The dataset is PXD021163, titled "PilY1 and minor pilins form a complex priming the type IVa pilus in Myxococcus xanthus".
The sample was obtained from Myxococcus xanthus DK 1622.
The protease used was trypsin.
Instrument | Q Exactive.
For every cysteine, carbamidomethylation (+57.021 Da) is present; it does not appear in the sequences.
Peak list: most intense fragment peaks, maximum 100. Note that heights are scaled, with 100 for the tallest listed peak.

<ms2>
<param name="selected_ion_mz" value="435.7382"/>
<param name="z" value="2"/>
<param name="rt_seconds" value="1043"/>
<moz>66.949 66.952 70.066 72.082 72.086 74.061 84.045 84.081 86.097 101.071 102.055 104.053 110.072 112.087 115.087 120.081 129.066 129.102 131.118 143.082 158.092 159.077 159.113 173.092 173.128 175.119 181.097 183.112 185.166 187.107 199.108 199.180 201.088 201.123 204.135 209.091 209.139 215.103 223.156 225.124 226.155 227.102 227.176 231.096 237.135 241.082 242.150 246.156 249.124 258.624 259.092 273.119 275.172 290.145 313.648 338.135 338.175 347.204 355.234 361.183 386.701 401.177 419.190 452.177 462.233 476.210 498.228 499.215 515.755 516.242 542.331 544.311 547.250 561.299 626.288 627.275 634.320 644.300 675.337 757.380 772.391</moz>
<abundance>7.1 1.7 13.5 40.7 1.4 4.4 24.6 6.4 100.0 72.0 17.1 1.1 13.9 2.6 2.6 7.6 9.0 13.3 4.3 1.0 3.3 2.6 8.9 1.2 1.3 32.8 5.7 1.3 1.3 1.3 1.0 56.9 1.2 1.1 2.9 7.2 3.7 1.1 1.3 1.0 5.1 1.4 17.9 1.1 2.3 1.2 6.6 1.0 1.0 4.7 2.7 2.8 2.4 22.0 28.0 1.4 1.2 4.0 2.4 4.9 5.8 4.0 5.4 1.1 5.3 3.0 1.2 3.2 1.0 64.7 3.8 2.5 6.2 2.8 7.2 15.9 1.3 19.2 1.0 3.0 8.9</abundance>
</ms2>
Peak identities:
- 86.097: immonium L/I
- 101.071: immonium Q
- 516.242: y4
- 199.180: a2
- 175.119: y1
- 313.648: y5-H2O^2+
- 84.045: immonium E-H2O
- 290.145: y2
- 644.300: y5
- 227.176: b2
- 102.055: immonium E
- 627.275: y5-NH3
- 70.066: immonium P
- 626.288: y5-H2O
- 209.091: PE-H2O internal
- 242.150: LQ internal
- 419.190: y3
- 258.624: y4^2+
- 401.177: y3-H2O
- 158.092: y1-NH3
- 499.215: y4-NH3
- 757.380: y6
- 273.119: y2-NH3
- 112.087: immonium R-NH3
- 355.234: b3
- 227.102: PE internal
- 498.228: y4-H2O
- 199.108: PE-CO internal
Candidates, best first:
1. LLQPEDR (confidence 99%)
Modified residues: none | Chemical formula: C37H63N11O13 | Mass error: +1.3 ppm | Share of listed intensity explained: 71% | Protein: Response regulator (MXAN_6627, Q1CXX8) | Residues: 400-406 | Protein's organism: Myxococcus xanthus | Neutral mass: 869.462 Da | Residues the ladder does not order: none